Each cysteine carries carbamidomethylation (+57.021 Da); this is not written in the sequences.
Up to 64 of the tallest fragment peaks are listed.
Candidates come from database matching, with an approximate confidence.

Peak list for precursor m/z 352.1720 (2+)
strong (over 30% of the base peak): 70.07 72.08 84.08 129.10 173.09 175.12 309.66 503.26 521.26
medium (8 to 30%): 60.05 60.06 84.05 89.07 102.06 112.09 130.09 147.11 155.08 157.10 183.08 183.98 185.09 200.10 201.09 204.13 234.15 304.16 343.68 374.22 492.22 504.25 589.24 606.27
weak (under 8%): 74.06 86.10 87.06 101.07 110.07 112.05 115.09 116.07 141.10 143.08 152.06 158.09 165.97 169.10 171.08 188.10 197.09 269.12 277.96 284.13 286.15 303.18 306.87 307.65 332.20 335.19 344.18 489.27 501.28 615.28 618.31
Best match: EAAEAGR
Probability correct: 30%
Also possible: AEEAGAR (25%)
The evidence is split between these peptides.
Observed mass: 702.329 Da
Explained peaks (top candidate): 175.12 y1 | 303.18 y3 | 503.26 y5 | 201.09 b2 | 158.09 y1-NH3 | 286.15 y3-NH3 | 183.08 b2-H2O | 102.06 a1 | 173.09 a2 | 84.05 Imm-E-H2O | 112.09 Imm-R-NH3

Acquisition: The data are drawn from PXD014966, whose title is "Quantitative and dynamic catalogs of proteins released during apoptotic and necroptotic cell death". The sample was taken from Homo sapiens. Sample details: time: 3 h; method: label-free. Digestion was done with trypsin. The peptide ions were fragmented by HCD.